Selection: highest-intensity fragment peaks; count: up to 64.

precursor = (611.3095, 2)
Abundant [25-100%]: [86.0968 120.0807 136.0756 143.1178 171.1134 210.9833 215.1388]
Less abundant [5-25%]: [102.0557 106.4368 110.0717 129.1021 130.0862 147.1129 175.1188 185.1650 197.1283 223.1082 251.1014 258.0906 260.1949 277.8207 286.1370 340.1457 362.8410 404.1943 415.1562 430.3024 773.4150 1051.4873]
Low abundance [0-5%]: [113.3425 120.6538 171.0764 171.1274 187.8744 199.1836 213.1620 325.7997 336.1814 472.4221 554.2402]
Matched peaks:
147.11	y1
260.19	y2
430.30	y4
773.42	y7
1051.49	y9
171.11	b2
286.14	b3
129.10	y1-18
130.09	y1-17
143.12	a2
415.16	int. NNDA
86.10	immonium L/I
136.08	immonium Y
Best hit: GLDYNNDAVIK [firm]
Modifications: none | Monoisotopic mass: 1220.6037 Da | Share of listed intensity explained: 60% | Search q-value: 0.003 | Neutral mass: 1220.604 Da | Residues whose order the peaks leave open: G1-L2, N5-D7, A8-V9

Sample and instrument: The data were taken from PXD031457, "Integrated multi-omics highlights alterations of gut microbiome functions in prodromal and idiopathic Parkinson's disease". Protein digestion was performed with trypsin. Instrument = Q Exactive HF.